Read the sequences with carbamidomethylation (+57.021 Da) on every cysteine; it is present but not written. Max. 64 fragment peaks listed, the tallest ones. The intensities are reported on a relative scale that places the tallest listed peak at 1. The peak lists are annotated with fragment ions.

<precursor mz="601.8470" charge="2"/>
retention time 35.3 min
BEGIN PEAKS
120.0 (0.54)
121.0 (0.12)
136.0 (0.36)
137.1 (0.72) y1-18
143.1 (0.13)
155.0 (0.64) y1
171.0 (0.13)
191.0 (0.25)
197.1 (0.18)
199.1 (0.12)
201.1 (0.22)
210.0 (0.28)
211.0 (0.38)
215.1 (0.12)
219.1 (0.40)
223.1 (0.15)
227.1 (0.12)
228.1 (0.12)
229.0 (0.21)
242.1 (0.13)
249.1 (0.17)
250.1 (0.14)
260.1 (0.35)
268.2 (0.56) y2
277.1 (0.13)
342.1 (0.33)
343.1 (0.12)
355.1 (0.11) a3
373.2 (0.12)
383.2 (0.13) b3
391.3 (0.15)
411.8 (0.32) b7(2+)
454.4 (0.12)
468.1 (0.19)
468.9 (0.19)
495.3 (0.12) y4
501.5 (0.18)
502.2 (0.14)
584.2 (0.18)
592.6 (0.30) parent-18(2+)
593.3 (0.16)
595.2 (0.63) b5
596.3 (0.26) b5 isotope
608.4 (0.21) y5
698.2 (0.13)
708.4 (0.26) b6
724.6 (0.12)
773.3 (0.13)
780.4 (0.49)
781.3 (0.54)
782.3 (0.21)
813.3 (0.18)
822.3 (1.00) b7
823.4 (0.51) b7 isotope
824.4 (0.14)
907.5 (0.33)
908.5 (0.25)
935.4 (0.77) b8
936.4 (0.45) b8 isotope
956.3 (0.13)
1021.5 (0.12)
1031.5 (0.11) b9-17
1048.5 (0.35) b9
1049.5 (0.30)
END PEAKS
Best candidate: R[Label:13C(6)15N(4)]SEPDLNILK[Label:13C(6)15N(2)] [99%]
Mods: a heavy SILAC label on R1 and a heavy SILAC label on K10
Explained intensity: 43%
Bond coverage: 6 of 9
Source protein: Acetyl-CoA carboxylase (ACC1, Q00955)
Position in protein: 1064-1073
Protein's organism: Saccharomyces cerevisiae
Residues the ladder does not order: R1-E3, P4-D5

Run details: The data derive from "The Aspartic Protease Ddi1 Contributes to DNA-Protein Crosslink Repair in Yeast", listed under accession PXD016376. The sample derives from Saccharomyces cerevisiae. The sample: material: chromatin fraction. Protease used: trypsin. Precursors were fragmented using HCD; instrument: Orbitrap Fusion. MS2 resolution: low (0.5 m/z tolerance).